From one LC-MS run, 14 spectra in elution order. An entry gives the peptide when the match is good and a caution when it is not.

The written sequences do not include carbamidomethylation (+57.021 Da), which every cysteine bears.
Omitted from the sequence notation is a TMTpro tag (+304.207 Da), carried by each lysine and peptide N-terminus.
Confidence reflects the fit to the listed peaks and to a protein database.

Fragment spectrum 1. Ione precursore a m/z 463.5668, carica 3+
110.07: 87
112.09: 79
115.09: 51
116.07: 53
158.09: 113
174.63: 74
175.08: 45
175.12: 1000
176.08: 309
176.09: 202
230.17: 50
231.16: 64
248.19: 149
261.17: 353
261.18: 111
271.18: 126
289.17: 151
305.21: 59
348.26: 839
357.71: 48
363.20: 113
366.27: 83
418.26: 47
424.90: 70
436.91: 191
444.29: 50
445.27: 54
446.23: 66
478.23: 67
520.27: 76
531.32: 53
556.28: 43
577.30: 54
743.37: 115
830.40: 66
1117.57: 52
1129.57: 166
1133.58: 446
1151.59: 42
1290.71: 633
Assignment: RSPS(ph)VDSTR (confidence 90%) / RS(ph)PSVDSTR (confidence 10%)
These differ only in where the modification sits.
Modifications: phosphorylation on S4
Monoisotopic mass: 1387.6781 Da
Precursor neutral mass: 1387.679 Da
Order not shown by the fragments: S2-S4, S7-T8
Peaks accounted for for the first candidate:
175.12 y(1) +R
363.20 y(3) +ST
478.23 y(4) +D
577.30 y(5) +V
231.16 b(1)++ +R
158.09 y(1)-NH3
743.37 y(7)-H3PO4
830.40 y(8)-H3PO4
531.32 b(2)-NH3
357.71 b(4)-H3PO4++
112.09 imm(R-NH3)
305.21 intact tag

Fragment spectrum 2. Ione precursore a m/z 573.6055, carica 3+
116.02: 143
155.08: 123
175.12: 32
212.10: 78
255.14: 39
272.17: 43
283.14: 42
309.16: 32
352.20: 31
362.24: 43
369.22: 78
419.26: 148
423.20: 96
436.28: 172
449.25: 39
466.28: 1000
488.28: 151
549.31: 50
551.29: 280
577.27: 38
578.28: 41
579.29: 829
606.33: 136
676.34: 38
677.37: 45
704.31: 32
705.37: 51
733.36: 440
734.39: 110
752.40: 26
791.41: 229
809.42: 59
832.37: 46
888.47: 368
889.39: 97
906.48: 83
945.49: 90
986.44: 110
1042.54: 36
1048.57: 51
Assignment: GGCPGPGGAGT(ph)PPPR (confidence 99%)
Modifications: phosphorylation on T11
Monoisotopic mass: 1717.7932 Da
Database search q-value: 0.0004
Precursor neutral mass: 1717.795 Da
Order not shown by the fragments: G8-A9, G10-T11
Peaks accounted for:
175.12 y(1) +R
272.17 y(2) +P
369.22 y(3) +P
466.28 y(4) +P
704.31 y(6) +GT(ph)
832.37 y(8) +GA
889.39 y(9) +G
986.44 y(10) +P
362.24 b(1) +G
419.26 b(2) +G
579.29 b(3) +C
676.34 b(4) +P
733.36 b(5) +G
255.14 y(2)-NH3
352.20 y(3)-NH3
449.25 y(4)-NH3
549.31 y(5)-H3PO4
606.33 y(6)-H3PO4
677.37 y(7)-H3PO4
734.39 y(8)-H3PO4
791.41 y(9)-H3PO4
888.47 y(10)-H3PO4
945.49 y(11)-H3PO4
1042.54 y(12)-H3PO4
551.29 a(3)
705.37 a(5)
155.08 internal-PG
212.10 internal-GPG
283.14 internal-PGGA
309.16 internal-PGPG

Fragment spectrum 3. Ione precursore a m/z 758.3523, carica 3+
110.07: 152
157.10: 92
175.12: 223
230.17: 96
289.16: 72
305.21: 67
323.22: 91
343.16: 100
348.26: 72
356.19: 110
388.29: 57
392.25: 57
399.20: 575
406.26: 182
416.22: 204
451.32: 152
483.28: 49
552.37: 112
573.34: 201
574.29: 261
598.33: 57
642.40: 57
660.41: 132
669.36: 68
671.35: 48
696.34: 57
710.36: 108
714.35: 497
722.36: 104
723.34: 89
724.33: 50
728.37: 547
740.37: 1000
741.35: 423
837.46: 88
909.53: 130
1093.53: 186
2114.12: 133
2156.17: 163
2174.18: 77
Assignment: ASSHS(ph)SQS(ph)QGGGSVTK (confidence 15%) / ASS(ph)HS(ph)SQSQGGGSVTK (confidence 15%) / ASSHS(ph)S(ph)QSQGGGSVTK (confidence 10%) / AS(ph)SHS(ph)SQSQGGGSVTK (confidence 10%)
These differ only in where the modification sits.
Precursor neutral mass: 2272.035 Da
Peaks accounted for for the first candidate:
451.32 y(1) +K
552.37 y(2) +T
909.53 y(7)
710.36 y(11)++
669.36 b(4)-H2O
348.26 a(1)
110.07 imm(H)
305.21 intact tag

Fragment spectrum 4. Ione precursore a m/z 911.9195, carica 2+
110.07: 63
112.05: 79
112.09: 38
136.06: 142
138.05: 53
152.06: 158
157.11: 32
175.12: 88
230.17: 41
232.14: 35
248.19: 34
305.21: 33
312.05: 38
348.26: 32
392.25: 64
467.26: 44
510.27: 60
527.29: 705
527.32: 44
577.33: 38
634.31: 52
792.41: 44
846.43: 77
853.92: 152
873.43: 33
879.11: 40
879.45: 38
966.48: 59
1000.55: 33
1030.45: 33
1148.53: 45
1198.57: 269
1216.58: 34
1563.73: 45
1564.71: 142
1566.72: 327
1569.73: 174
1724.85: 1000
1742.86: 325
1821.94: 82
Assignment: SNATNSSYS(ph)PPTGR (confidence 98%)
Modifications: phosphorylation on S9
Monoisotopic mass: 1821.8219 Da
Precursor neutral mass: 1821.824 Da
Order not shown by the fragments: N2-A3, T4-N5, Y8-S9, P10-T12
Peaks accounted for:
175.12 y(1) +R
232.14 y(2) +G
527.29 y(5) +PPT
392.25 b(1) +S
577.33 b(3) +NA
792.41 b(5) +TN
879.45 b(6) +S
966.48 b(7) +S
157.11 y(1)-H2O
510.27 y(5)-NH3
1148.53 y(11)-H3PO4
1198.57 b(9)-H3PO4
112.09 imm(R-NH3)
305.21 intact tag

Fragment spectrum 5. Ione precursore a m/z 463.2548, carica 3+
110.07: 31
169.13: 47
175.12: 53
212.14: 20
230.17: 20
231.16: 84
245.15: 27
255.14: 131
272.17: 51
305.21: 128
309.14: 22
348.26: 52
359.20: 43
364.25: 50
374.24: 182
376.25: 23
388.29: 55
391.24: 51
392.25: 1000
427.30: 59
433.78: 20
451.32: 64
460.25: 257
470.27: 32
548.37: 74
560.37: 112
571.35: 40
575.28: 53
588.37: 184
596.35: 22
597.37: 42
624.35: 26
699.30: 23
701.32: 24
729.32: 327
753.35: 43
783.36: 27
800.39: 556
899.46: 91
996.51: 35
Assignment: SPPSS(ph)PK (confidence 60%) / SPPS(ph)SPK (confidence 40%)
These differ only in where the modification sits.
Precursor neutral mass: 1386.743 Da
Peaks accounted for for the first candidate:
451.32 y(1) +K
548.37 y(2) +P
899.46 y(5) +PSS(ph)
996.51 y(6) +P
392.25 b(1) +S
364.25 a(1)
305.21 intact tag

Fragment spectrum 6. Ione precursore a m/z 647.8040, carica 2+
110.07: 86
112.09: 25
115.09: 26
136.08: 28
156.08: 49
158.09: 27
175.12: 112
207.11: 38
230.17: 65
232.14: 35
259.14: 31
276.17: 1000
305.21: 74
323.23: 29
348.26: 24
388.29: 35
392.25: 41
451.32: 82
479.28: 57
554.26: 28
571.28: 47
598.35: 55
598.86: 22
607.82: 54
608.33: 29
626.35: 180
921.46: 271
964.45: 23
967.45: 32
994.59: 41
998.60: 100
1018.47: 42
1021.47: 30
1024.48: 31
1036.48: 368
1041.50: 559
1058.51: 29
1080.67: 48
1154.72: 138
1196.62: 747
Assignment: SSFPT(ph)DTR (confidence 99%)
Modifications: phosphorylation on T5
Monoisotopic mass: 1293.5927 Da
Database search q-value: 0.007
Precursor neutral mass: 1293.593 Da
Order not shown by the fragments: P4-D6
Peaks accounted for:
175.12 y(1) +R
276.17 y(2) +T
392.25 b(1) +S
479.28 b(2) +S
626.35 b(3) +F
158.09 y(1)-NH3
259.14 y(2)-NH3
571.28 y(5)-H3PO4
608.33 b(3)-H2O
921.46 b(6)-H3PO4
598.35 a(3)
112.09 imm(R-NH3)
305.21 intact tag

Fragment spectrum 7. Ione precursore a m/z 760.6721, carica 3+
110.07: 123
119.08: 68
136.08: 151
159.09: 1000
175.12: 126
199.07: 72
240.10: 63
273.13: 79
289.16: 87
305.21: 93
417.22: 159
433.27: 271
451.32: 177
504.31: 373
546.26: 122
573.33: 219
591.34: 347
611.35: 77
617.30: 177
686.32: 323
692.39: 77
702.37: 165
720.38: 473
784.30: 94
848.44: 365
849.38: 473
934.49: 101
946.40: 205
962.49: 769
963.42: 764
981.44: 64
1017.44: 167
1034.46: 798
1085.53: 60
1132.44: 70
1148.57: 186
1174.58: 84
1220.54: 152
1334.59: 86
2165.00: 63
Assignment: QASEQNWANYS(ph)AEQNR (confidence 99%)
Modifications: phosphorylation on S11
Monoisotopic mass: 2278.9929 Da
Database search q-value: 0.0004
Precursor neutral mass: 2278.994 Da
Order not shown by the fragments: A8-Y10
Peaks accounted for:
175.12 y(1) +R
289.16 y(2) +N
417.22 y(3) +Q
546.26 y(4) +E
617.30 y(5) +A
784.30 y(6) +S(ph)
1132.44 y(9) +ANY
433.27 b(1) +Q
504.31 b(2) +A
591.34 b(3) +S
720.38 b(4) +E
848.44 b(5) +Q
962.49 b(6) +N
1148.57 b(7) +W
686.32 y(6)-H3PO4
849.38 y(7)-H3PO4
963.42 y(8)-H3PO4
1034.46 y(9)-H3PO4
1220.54 y(10)-H3PO4
1334.59 y(11)-H3PO4
573.33 b(3)-H2O
702.37 b(4)-H2O
692.39 a(4)
934.49 a(6)
136.08 imm(Y)
159.09 imm(W)
305.21 intact tag

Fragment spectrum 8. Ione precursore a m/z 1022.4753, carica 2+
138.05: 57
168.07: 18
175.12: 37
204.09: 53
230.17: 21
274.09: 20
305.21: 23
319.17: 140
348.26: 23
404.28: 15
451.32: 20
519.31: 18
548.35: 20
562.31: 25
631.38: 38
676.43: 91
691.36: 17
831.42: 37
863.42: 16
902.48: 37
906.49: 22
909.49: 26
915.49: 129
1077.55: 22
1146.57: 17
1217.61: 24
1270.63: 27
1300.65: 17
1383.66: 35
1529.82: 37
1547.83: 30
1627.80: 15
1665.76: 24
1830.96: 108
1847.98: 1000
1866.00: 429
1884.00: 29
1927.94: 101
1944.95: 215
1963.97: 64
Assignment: SRT(ph)AS(ph)LTSAASIDGSR (confidence 65%) / S(ph)RTAS(ph)LTSAASIDGSR (confidence 20%)
These differ only in where the modification sits.
Precursor neutral mass: 2042.936 Da
Peaks accounted for for the first candidate:
175.12 y(1) +R
319.17 y(3) +GS
863.42 y(9)
1077.55 y(11) +LT
548.35 b(2) +SR
1146.57 y(12)-H3PO4
1217.61 y(13)-H3PO4
631.38 b(3)-H3PO4
1627.80 b(13)-H3PO4
305.21 intact tag

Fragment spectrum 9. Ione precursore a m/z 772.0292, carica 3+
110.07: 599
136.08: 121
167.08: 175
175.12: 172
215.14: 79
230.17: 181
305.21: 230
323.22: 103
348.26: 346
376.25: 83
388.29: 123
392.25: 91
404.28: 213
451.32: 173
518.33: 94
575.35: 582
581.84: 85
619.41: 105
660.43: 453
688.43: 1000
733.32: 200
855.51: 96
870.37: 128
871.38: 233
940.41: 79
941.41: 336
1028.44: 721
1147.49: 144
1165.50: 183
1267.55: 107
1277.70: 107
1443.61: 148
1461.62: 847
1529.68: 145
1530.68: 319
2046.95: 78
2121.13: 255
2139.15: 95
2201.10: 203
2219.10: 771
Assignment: VNGLPSPTHS(ph)AHCSFYR (confidence 50%) / VNGLPS(ph)PTHSAHCSFYR (confidence 20%) / VNGLPSPT(ph)HSAHCSFYR (confidence 10%) / VNGLPSPTHSAHCS(ph)FYR (confidence 5%)
These differ only in where the modification sits.
Precursor neutral mass: 2313.066 Da
Peaks accounted for for the first candidate:
175.12 y(1) +R
940.41 y(7)
870.37 y(14)++
404.28 b(1) +V
518.33 b(2) +N
575.35 b(3) +G
688.43 b(4) +L
660.43 a(4)
110.07 imm(H)
136.08 imm(Y)
305.21 intact tag

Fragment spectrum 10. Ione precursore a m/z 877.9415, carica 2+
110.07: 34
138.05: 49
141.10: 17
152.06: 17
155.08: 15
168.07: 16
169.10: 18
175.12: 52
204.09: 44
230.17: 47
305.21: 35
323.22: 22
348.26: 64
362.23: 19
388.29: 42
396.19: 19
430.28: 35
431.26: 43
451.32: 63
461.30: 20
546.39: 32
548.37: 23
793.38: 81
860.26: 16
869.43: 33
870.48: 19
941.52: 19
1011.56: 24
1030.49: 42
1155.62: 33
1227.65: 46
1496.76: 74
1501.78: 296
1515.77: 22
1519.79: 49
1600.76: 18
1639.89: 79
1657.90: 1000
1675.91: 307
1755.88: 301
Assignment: GS(ph)AGSAAGGPVEAAIR (confidence 85%)
Modifications: phosphorylation on S2
Monoisotopic mass: 1753.8685 Da
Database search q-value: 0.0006
Precursor neutral mass: 1753.868 Da
Order not shown by the fragments: S2-A3, G4-S5, A6-E12, A13-I15
Peaks accounted for:
175.12 y(1) +R
430.28 y(4) +AAI
1011.56 y(11)
1155.62 y(13) +GS
362.23 b(1) +G
431.26 b(2)-H3PO4
869.43 parent-NH3++
305.21 intact tag

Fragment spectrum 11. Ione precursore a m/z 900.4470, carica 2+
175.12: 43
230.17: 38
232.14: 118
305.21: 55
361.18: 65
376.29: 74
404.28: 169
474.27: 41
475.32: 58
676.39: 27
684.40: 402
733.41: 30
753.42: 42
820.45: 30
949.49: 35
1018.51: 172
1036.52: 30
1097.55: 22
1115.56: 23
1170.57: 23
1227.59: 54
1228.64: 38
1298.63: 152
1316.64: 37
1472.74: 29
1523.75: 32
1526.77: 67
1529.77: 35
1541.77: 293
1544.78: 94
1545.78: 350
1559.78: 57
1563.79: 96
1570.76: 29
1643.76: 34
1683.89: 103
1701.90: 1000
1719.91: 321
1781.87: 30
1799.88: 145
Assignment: VAGGSGSES(ph)PLLEGR (confidence 99%)
Modifications: phosphorylation on S9
Monoisotopic mass: 1798.8787 Da
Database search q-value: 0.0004
Precursor neutral mass: 1798.879 Da
Order not shown by the fragments: G3-S5, P10-L11
Peaks accounted for:
175.12 y(1) +R
232.14 y(2) +G
361.18 y(3) +E
474.27 y(4) +L
684.40 y(6) +PL
404.28 b(1) +V
475.32 b(2) +A
676.39 b(5) +GGS
733.41 b(6) +G
820.45 b(7) +S
949.49 b(8) +E
753.42 y(7)-H3PO4
1170.57 y(12)-H3PO4
1227.59 y(13)-H3PO4
1298.63 y(14)-H3PO4
1018.51 b(9)-H3PO4
1115.56 b(10)-H3PO4
1228.64 b(11)-H3PO4
376.29 a(1)
1799.88 parent
305.21 intact tag

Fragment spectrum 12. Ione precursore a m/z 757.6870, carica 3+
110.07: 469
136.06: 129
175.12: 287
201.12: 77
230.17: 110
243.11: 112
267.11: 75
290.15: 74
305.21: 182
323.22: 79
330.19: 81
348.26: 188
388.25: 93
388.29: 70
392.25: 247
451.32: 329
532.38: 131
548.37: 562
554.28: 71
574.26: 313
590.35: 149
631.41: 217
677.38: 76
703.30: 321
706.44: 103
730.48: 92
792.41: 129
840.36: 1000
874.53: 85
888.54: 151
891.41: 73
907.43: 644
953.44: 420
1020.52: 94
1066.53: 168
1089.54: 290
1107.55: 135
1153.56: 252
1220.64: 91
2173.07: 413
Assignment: SPTSDDISLLHESQS(ph)DR (confidence 65%) / SPTSDDISLLHES(ph)QSDR (confidence 35%)
These differ only in where the modification sits.
Precursor neutral mass: 2270.039 Da
Peaks accounted for for the first candidate:
175.12 y(1) +R
290.15 y(2) +D
392.25 b(1) +S
590.35 b(3) +PT
677.38 b(4) +S
792.41 b(5) +D
907.43 b(6) +D
1020.52 b(7) +I
1107.55 b(8) +S
1220.64 b(9) +L
574.26 y(5)-H3PO4
703.30 y(6)-H3PO4
840.36 y(7)-H3PO4
953.44 y(8)-H3PO4
1066.53 y(9)-H3PO4
1153.56 y(10)-H3PO4
891.41 y(16)-H3PO4++
1089.54 b(8)-H2O
201.12 internal-IS
267.11 internal-HE
110.07 imm(H)
305.21 intact tag

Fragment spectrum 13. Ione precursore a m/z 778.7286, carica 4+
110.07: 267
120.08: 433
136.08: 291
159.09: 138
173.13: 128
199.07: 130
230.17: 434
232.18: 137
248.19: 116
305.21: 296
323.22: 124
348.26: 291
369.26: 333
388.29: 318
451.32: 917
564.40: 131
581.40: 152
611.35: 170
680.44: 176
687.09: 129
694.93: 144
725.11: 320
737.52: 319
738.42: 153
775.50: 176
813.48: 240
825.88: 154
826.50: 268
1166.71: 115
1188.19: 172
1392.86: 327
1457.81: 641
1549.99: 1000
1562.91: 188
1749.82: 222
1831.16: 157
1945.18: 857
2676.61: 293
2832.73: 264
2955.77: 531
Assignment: KPPAKDPLADLNIKDFL (confidence 90%)
Modifications: only the fixed ones
Monoisotopic mass: 3110.8850 Da
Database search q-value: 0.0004
Precursor neutral mass: 3110.885 Da
Order not shown by the fragments: P2-D6, P7-A9, K14-L17
Peaks accounted for:
826.50 y(4)
1166.71 y(7) +LNI
1562.91 y(11)
1188.19 y(16)++
737.52 b(1) +K
369.26 b(1)++
1549.99 b(6)
775.50 b(6)++
1831.16 b(9) +PLA
687.09 b(11)+++ +DL
725.11 b(12)+++ +N
813.48 internal-PPAKD
120.08 imm(F)
305.21 intact tag

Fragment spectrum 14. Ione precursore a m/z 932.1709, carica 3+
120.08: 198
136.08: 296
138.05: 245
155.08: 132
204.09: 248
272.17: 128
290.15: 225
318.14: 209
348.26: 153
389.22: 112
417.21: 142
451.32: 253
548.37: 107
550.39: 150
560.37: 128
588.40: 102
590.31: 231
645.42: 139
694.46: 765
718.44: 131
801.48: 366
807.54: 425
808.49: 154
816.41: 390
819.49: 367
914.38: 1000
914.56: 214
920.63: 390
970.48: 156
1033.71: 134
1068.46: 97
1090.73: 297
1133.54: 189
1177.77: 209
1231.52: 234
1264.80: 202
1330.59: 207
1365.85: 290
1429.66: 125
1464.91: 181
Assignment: SES(ph)PEPGYVVTSSGLLLPVLLPR (confidence 95%) / S(ph)ESPEPGYVVTSSGLLLPVLLPR (confidence 5%)
These differ only in where the modification sits.
Modifications: phosphorylation on S3
Monoisotopic mass: 2793.4890 Da
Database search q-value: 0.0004
Precursor neutral mass: 2793.491 Da
Order not shown by the fragments: S1-E5, P6-G7, P18-L21, P22-R23
Peaks accounted for for the first candidate:
272.17 y(2) +PR
694.46 y(6)
807.54 y(7) +L
920.63 y(8) +L
1033.71 y(9) +L
1090.73 y(10) +G
1177.77 y(11) +S
1264.80 y(12) +S
1365.85 y(13) +T
1464.91 y(14) +V
914.38 b(5)
1068.46 b(7) +PG
1231.52 b(8) +Y
1330.59 b(9) +V
1429.66 b(10) +V
590.31 b(3)-H3PO4
816.41 b(5)-H3PO4
970.48 b(7)-H3PO4
1133.54 b(8)-H3PO4
155.08 internal-PG
318.14 internal-PGY
417.21 internal-PGYV
136.08 imm(Y)

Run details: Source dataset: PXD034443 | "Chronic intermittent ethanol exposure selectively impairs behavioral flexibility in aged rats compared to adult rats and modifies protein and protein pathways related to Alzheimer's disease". Organism(s): Rattus norvegicus. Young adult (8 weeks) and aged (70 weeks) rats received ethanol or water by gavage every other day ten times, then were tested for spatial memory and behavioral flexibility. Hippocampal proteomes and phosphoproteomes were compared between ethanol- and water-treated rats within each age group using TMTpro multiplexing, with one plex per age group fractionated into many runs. Digest: trypsin. The instrument used was Q Exactive HF.